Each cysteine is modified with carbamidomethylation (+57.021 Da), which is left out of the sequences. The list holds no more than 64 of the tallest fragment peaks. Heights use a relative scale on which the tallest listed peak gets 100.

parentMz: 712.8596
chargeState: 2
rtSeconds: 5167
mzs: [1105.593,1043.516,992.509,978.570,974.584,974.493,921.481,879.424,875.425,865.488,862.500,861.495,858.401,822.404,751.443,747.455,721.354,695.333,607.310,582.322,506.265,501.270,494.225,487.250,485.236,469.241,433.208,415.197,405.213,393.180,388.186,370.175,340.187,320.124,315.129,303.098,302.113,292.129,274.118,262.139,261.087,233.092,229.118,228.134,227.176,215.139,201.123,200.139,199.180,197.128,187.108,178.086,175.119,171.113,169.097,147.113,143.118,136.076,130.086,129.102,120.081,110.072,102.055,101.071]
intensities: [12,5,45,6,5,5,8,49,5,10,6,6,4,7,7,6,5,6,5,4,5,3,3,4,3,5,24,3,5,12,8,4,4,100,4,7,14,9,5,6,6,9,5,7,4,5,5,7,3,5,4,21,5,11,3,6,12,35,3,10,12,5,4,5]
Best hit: (ac)-YNILGTNTIMDK (99%)
Mass error: +2.1 ppm; Bond coverage: 10 of 11; Organism: Homo sapiens; Observed mass: 1423.705 Da
Peak identities: 129.102 is y1-H2O, 130.086 is y1-NH3, 136.076 is Y immonium, 143.118 is int LG-CO, 147.113 is y1, 171.113 is int LG, 178.086 is a1, 197.128 is int TI-H2O, 199.180 is int IL-CO, 200.139 is int NI-CO, 215.139 is int TI, 227.176 is int IL, 228.134 is int NI, 262.139 is y2, 292.129 is a2, 302.113 is b2-H2O, 303.098 is b2-NH3, 320.124 is b2, 393.180 is y3, 405.213 is a3, 415.197 is b3-H2O, 433.208 is b3, 506.265 is y4, 607.310 is y5, 721.354 is y6, 822.404 is y7, 879.424 is y8, 974.493 is y9-H2O, 992.509 is y9, 1105.593 is y10

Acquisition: The biological material was derived from Homo sapiens. Proteins were digested with trypsin. Spectra were acquired by HCD fragmentation.